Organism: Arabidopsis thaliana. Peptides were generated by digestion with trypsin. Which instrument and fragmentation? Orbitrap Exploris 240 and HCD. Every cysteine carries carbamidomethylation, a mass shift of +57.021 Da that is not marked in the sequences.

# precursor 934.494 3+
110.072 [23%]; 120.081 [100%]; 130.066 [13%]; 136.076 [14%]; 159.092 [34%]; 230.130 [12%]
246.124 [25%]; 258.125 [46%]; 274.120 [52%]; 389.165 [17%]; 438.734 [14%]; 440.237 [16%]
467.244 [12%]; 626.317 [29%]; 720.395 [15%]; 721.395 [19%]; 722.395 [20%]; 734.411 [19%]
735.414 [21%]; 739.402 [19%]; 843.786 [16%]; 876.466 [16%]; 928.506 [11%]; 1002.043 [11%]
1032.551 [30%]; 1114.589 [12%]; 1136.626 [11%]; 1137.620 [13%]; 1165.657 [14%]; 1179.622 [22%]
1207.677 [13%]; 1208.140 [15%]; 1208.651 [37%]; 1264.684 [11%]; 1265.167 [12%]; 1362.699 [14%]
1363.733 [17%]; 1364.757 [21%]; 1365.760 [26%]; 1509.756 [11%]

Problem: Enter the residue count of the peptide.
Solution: Length: 24 residues.

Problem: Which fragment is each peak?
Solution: y4 440.237, y5 626.317, y6 739.402, y7 876.466, y7(2+) 438.734, y8(2+) 467.244, y9 1032.551, y10 1179.622, y12(2+) 720.395, y16(2+) 928.506, y17(2+) 1002.043, y21(2+) 1208.140, y22(2+) 1264.684, b2 274.120, b12 1362.699, b13 1509.756, a2 246.124, immonium H 110.072, immonium F 120.081, immonium W 159.092, y21(2+) iso1 1208.651

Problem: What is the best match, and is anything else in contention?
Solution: SWLSTSHFVLGFFLFVGHLWHAGR - almost certain, 99%

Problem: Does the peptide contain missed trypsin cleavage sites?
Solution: It has none.